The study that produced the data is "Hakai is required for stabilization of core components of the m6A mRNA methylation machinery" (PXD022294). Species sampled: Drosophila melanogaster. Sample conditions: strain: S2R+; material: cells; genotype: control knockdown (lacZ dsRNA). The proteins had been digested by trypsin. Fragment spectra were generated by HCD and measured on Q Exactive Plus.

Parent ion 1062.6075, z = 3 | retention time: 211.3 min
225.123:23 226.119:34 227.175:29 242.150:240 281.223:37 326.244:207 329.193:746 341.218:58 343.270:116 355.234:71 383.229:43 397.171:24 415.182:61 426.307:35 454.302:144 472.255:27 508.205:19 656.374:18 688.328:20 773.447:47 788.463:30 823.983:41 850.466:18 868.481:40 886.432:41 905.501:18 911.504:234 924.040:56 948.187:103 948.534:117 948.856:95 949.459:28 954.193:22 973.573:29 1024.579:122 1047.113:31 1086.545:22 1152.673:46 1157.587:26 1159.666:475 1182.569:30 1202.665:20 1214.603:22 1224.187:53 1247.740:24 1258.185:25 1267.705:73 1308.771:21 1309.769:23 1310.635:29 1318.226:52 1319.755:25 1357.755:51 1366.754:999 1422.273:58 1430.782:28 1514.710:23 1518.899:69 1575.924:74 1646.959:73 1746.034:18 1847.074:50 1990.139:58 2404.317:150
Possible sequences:
  VLLQPTSEPQFVTVAGPLGVKPSAIVLDPGR, probability 99%
Molecular formula: C146H241N37O42
Neutral mass: 3184.801 Da
Stretches of unproven order: V1-L3, P9-Q10, P17-L18, G19-V20, P22-I25, V26-D28, P29-R31
Interpreted peaks:
225.123 23 unassigned
226.119 34 internal-QP
227.175 29 internal-LL
242.150 240 internal-LQ
281.223 37 unassigned
326.244 207 b3
329.193 746 y3
341.218 58 unassigned
343.270 116 unassigned
355.234 71 internal-LLQ
383.229 43 unassigned
397.171 24 unassigned
415.182 61 internal-PTSE
426.307 35 a4
454.302 144 b4
472.255 27 internal-PQFV
508.205 19 unassigned
656.374 18 y6
688.328 20 unassigned
773.447 47 unassigned
788.463 30 y16^2
823.983 41 y17^2
850.466 18 b8-18
868.481 40 b8
886.432 41 unassigned
905.501 18 unassigned
911.504 234 unassigned
924.040 56 y19^2
948.187 103 unassigned
948.534 117 unassigned
948.856 95 unassigned
949.459 28 unassigned
954.193 22 y28^3
973.573 29 y20^2
1024.579 122 y10
1047.113 31 y21^2
1086.545 22 unassigned
1152.673 46 y11
1157.587 26 unassigned
1159.666 475 y23^2
1182.569 30 unassigned
1202.665 20 unassigned
1214.603 22 unassigned
1224.187 53 y24^2
1247.740 24 unassigned
1258.185 25 unassigned
1267.705 73 y25^2
1308.771 21 y13
1309.769 23 y13 13C
1310.635 29 unassigned
1318.226 52 y26^2
1319.755 25 unassigned
1357.755 51 y27-18^2
1366.754 999 y27^2
1422.273 58 y28-17^2
1430.782 28 y28^2
1514.710 23 unassigned
1518.899 69 y15
1575.924 74 y16
1646.959 73 y17
1746.034 18 y18
1847.074 50 y19
1990.139 58 unassigned
2404.317 150 unassigned